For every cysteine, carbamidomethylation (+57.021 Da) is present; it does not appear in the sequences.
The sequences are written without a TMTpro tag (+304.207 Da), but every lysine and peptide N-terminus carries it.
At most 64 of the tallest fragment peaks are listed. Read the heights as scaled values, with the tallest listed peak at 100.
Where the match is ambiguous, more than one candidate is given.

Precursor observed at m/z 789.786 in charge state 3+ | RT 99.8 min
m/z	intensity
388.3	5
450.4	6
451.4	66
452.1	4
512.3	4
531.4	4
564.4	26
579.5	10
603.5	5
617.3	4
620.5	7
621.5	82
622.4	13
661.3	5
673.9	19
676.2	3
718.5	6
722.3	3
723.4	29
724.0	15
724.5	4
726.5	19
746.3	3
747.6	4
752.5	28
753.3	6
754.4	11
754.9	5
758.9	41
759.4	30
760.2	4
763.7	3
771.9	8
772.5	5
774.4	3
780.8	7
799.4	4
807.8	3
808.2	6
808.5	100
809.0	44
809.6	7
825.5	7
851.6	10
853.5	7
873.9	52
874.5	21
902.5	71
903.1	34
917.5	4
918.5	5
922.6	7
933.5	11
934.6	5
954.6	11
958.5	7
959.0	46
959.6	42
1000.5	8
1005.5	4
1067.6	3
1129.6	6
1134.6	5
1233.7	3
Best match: EEIASVGAGDIVAVMGLK (confident, 99%)
Mods: only the fixed ones | Molecular formula: C92[13C]14H181N21[15N]4O32S | Explained intensity: 60% | Backbone bonds with an ion: 10 of 17 | Source protein: Elongation factor G (fusA, A0A291QDD4) | Residues: 377-394 | Residues whose order the peaks leave open: E1-A4, S5-V6, G7-D10
Fragment ions:
| m/z | ion |
|---|---|
| 451.4 | y(1) |
| 564.4 | y(2) |
| 621.5 | y(3) |
| 752.5 | y(4) |
| 851.6 | y(5) |
| 922.6 | y(6) |
| 747.6 | b(4) |
| 933.5 | b(6) |
| 1233.7 | b(10) |
| 673.9 | b(11)^2 |
| 723.4 | b(12)^2 |
| 758.9 | b(13)^2 |
| 808.5 | b(14)^2 |
| 873.9 | b(15)^2 |
| 902.5 | b(16)^2 |
| 959.0 | b(17)^2 |
| 603.5 | y(3)-H2O |
| 622.4 | y(3) isotope |
| 934.6 | b(6) isotope |

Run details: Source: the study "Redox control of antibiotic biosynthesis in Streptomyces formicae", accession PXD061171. The sample derives from Streptomyces formicae. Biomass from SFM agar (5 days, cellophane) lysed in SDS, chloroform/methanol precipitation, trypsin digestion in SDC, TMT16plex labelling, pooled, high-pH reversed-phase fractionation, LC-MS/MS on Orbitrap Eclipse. Recorded for this sample: material: whole-cell biomass; medium: SFM agar; time: 5 days growth. Enzyme used for proteolysis: trypsin. Note that the data were acquired on Orbitrap Eclipse with CID fragmentation. Fragment m/z values are accurate only to about 0.5.